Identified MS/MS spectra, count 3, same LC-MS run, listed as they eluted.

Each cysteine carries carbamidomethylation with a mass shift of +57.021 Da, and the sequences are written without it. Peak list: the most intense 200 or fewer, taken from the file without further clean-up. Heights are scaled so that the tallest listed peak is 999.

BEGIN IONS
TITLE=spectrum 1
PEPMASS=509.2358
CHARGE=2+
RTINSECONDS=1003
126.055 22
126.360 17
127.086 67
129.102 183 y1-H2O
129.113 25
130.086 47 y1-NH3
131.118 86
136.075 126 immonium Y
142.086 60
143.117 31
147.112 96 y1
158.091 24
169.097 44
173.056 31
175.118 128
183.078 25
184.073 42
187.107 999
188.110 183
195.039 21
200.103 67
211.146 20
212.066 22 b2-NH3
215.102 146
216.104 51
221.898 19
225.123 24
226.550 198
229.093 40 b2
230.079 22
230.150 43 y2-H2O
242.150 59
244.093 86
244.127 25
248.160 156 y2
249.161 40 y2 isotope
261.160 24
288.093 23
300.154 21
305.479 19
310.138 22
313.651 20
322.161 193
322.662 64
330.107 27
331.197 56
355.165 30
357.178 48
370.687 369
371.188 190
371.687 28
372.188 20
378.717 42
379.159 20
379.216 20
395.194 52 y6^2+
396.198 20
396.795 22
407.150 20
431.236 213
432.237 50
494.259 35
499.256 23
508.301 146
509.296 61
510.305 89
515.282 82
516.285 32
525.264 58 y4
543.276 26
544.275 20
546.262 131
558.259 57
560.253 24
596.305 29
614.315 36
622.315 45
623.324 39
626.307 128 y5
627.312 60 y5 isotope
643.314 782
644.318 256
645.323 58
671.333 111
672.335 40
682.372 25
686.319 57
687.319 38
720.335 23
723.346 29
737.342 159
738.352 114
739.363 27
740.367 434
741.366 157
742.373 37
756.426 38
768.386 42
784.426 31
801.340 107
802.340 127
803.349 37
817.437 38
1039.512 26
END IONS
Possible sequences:
1. NNYTNYTK, 90%
Formula: C44H64N12O16; Theoretical neutral mass: 1016.4563 Da; From protein: General amidase (DAEQUDRAFT_457743, A0A165N196); Residues: 470-477

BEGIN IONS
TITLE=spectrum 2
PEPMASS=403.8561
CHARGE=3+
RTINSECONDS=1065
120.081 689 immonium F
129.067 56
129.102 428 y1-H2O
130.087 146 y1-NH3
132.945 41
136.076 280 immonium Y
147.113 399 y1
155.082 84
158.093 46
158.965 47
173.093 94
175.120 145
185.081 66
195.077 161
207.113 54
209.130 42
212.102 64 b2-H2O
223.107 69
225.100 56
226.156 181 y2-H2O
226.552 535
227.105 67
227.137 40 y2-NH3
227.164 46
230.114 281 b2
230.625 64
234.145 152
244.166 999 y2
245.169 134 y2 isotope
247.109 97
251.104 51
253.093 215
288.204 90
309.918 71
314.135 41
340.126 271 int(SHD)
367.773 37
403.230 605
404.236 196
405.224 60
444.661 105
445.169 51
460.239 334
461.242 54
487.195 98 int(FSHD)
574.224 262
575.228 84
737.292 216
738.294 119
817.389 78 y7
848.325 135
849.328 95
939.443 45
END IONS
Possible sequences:
1. TQYSFSHDPK, 90%
Formula: C54H76N14O18; Theoretical neutral mass: 1208.5462 Da; From protein: C-1-tetrahydrofolate synthase, cytoplasmic (FOMPIDRAFT_1126251, S8DZW3); Residues: 878-887

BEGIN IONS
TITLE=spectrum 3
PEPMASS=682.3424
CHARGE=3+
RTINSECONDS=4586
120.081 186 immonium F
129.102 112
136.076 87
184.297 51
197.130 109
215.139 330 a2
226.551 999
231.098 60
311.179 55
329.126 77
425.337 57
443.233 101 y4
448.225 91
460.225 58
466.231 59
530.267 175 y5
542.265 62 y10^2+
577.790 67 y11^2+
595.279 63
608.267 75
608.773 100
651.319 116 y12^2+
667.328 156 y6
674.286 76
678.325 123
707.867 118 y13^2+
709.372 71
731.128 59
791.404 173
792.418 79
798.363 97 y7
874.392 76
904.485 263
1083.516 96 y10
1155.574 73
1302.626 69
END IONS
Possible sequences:
1. ELGTTEIFATALMHSPNGR, 90%
Formula: C88H141N25O29S; Theoretical neutral mass: 2044.0048 Da; From protein: Coatomer subunit beta' (FOMPIDRAFT_159804, S8FRH1); Residues: 345-363

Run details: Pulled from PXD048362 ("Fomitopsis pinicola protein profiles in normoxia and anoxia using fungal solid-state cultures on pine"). The sample was obtained from Fomitopsis pinicola. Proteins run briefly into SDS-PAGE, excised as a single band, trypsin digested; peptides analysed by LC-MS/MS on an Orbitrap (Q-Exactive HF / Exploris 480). Digestion enzyme: trypsin. Acquisition was done on Orbitrap Exploris 480.